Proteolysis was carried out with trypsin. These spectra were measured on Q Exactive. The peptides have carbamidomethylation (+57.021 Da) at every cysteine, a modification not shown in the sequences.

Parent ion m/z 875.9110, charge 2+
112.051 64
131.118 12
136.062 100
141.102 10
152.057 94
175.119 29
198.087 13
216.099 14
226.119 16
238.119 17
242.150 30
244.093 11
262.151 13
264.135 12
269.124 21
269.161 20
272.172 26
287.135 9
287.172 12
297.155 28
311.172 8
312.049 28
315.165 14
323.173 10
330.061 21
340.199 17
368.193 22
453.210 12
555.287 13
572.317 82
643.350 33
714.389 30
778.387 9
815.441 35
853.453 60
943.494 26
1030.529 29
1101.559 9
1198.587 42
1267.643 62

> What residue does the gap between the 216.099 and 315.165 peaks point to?
A difference of 99.066 is observed; it matches valine (V), residue mass 99.068.

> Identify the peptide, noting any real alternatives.
AGSVAPS[+79.9663]ASGATAAPVNSR - near certain, 99%

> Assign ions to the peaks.
175.119 y1, 262.151 y2, 572.317 y5, 643.350 y6, 714.389 y7, 815.441 y8, 943.494 y10, 1030.529 y11, 1101.559 y12, 216.099 b3, 315.165 b4, 555.287 y5-NH3, 1267.643 y14-H3PO4, 198.087 b3-H2O, 297.155 b4-H2O, 368.193 b5-H2O, 287.172 a4, 287.135 ASGA internal, 311.172 PVN internal

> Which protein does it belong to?
Nuclear condensin complex subunit 3 (NCU06216, Q7SBA7), residues 1025 to 1043.

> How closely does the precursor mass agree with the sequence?
Theory gives m/z 875.9096; the error is then +1.6 ppm.